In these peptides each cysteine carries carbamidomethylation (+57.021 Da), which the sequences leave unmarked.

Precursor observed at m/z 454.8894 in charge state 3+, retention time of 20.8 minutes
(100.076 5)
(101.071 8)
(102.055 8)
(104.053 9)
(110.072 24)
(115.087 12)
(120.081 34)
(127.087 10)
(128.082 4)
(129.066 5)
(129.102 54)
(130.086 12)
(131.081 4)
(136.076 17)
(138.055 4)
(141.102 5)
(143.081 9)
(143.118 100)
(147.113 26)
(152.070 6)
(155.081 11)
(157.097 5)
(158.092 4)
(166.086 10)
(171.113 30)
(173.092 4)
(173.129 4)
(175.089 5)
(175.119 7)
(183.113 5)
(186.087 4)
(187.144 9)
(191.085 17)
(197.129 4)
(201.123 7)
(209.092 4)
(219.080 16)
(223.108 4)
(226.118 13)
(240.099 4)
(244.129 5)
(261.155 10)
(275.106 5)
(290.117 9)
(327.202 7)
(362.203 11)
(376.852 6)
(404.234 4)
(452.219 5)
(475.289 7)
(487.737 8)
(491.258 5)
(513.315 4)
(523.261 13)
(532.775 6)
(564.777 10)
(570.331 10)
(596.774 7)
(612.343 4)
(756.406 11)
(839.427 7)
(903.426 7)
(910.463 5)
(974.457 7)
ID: AVM[Oxidation]AAM[Oxidation]GSHLTNK (0.99)
Calculated mass: 1361.6432 Da
Intensity explained: 63%
Bonds covered: 10 of 12
Protein's organism: Anaerostipes caccae
Explained peaks:
143.12 → a2
129.10 → y1-18
171.11 → b2
147.11 → y1
110.07 → imm(H)
191.09 → int(M[Oxidation]A-28)
219.08 → int(M[Oxidation]A)
523.26 → y10^2+
130.09 → y1-17
115.09 → int(AA-28)
362.20 → y3
756.41 → y7
261.16 → y2
564.78 → y11-64^2+
104.05 → imm(M)
290.12 → int(M[Oxidation]AA)
143.08 → int(AA)
487.74 → y9^2+
903.43 → y8
475.29 → y4
974.46 → y9
596.77 → y11^2+
452.22 → y8^2+
244.13 → y2-17
491.26 → y10-64^2+
173.09 → y3-17^2+
131.08 → y2^2+
612.34 → y5

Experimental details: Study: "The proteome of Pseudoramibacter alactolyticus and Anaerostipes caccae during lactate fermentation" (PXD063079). The study's record names Anaerostipes caccae and Pseudoramibacter alactolyticus. Experimental condition: material: cells; time: mid-exponential phase. The sample was digested using trypsin. Peptides were fragmented with HCD and the spectra were recorded on Q Exactive.